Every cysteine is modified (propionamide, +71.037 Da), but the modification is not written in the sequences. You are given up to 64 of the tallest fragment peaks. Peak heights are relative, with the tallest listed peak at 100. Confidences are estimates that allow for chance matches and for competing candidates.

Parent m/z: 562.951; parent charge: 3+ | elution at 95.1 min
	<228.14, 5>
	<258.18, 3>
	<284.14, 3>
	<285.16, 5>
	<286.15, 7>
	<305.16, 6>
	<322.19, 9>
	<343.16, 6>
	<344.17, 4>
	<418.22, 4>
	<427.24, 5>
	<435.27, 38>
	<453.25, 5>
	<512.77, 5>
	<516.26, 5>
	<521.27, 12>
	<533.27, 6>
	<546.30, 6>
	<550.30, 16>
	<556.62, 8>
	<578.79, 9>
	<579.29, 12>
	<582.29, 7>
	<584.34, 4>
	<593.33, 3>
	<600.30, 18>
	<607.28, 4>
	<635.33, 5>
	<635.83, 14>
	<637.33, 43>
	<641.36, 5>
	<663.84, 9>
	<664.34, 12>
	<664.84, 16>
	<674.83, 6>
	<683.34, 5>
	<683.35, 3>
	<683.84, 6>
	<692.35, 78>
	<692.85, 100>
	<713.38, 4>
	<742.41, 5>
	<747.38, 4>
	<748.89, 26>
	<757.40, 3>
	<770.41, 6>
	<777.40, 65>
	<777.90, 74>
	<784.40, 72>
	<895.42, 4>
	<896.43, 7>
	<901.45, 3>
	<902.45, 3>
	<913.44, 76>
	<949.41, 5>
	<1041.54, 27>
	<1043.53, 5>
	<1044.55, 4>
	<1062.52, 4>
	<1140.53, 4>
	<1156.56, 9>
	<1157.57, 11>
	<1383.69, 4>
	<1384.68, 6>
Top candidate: FLPPDDRTVREGER
Posterior probability: 50%
Other candidates: anything else (prob. 50%)
Measured neutral mass: 1685.831 Da
Peak labels: 286.15 [y2-H2O]; 521.27 [b9^2+]; 663.84 [b11^2+]; 664.34 [b11^2+ 13C]; 664.84 [b11^2+ 13C2]; 683.35 [b12-H2O^2+]; 683.84 [b12-NH3^2+]; 692.35 [b12^2+]; 692.85 [b12^2+ 13C]; 770.41 [y13^2+]; 1041.54 [b9]; 1383.69 [b12]; 1384.68 [b12 13C]
Likely interfering peptide: MGIGGLDKEFSDIFR, 3+, precursor 562.28. Ions: 637.33 [y5]; 784.40 [y6]; 901.45 [b9]; 913.44 [y7]; 1156.56 [y9]

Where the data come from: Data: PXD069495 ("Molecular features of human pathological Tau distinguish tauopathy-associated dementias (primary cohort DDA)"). Organism of origin: Homo sapiens. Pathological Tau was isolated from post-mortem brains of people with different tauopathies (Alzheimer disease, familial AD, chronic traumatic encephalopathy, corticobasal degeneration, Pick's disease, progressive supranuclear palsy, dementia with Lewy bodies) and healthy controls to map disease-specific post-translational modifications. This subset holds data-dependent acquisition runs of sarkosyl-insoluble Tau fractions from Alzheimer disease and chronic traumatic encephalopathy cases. Experimental condition: material: cerebral cortex; clinical group: Alzheimer disease; extract: sarkosyl-insoluble fraction. The proteins were cleaved with trypsin. The experiment used timsTOF Pro as its mass spectrometer.